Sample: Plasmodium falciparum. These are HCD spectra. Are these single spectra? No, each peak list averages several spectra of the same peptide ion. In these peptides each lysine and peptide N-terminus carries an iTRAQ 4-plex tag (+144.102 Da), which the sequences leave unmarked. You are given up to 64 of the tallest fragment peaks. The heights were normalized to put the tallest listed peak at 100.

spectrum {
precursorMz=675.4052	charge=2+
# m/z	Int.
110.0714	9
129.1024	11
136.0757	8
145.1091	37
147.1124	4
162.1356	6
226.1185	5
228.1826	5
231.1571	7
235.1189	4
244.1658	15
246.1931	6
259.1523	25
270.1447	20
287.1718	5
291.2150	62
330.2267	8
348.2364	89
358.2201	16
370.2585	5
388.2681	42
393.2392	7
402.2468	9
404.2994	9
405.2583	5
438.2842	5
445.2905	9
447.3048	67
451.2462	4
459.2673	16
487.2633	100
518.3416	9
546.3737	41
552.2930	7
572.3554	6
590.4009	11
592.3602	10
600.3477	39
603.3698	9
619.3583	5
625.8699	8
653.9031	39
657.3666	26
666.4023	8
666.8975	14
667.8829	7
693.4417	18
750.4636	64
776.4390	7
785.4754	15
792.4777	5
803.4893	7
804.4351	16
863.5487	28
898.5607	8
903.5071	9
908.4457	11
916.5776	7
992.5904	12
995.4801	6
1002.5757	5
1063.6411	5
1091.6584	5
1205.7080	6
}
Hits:
1. NVEIGFVVGK (99%)
Chemical formula: C57[13C]6H104N14[15N]2O16; Backbone bonds with an ion: 9 of 9; Residues the ladder does not order: none
Peaks accounted for:
487.2633,b3
348.2364,y2
447.3048,y3
750.4636,y6
291.2150,y1
546.3737,y4
600.3477,b4
145.1091,whole tag
863.5487,y7
657.3666,b5
259.1523,b1
693.4417,y5
804.4351,b6
358.2201,b2
459.2673,a3
666.8975,p-17^2
992.5904,y8
903.5071,b7
666.4023,p-18^2
330.2267,a2
776.4390,a6
231.1571,a1
572.3554,a4
1091.6584,y9
1002.5757,b8